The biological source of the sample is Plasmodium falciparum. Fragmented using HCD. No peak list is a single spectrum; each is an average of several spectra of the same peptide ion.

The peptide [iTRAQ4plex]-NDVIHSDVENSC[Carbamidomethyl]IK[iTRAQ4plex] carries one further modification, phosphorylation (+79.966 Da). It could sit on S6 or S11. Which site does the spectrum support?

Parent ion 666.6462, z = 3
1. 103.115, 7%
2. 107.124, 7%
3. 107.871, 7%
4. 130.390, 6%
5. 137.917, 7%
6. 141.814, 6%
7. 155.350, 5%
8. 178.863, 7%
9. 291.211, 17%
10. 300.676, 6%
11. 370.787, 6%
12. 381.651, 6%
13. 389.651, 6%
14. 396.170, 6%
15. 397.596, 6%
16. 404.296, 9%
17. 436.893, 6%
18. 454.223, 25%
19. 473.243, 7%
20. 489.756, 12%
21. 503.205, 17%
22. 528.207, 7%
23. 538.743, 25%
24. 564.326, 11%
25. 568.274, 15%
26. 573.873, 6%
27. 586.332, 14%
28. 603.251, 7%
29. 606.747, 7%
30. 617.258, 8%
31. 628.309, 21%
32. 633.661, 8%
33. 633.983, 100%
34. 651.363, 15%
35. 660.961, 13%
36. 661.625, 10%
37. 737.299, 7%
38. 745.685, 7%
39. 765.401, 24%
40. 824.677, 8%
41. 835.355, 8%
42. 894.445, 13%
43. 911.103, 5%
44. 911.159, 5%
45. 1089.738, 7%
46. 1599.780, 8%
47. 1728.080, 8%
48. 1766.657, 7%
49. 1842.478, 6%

The modification is on S6: [iTRAQ4plex]-NDVIHS[Phospho]DVENSC[Carbamidomethyl]IK[iTRAQ4plex]. b7 2+ at 503.205, y4 at 651.363 and y5 at 765.401 can be matched with the modification on S6, but not with it on S11.

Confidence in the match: very high, 99%
Fragment matches:
291.211 → y1
404.296 → y2
454.223 → b7-H3PO4 2+
473.243 → b3
503.205 → b7 2+
564.326 → y3
568.274 → b9-H3PO4 2+
586.332 → b4
617.258 → b9 2+
633.983 → p-H3PO4 3+
651.363 → y4
660.961 → p-NH3 3+
765.401 → y5
894.445 → y6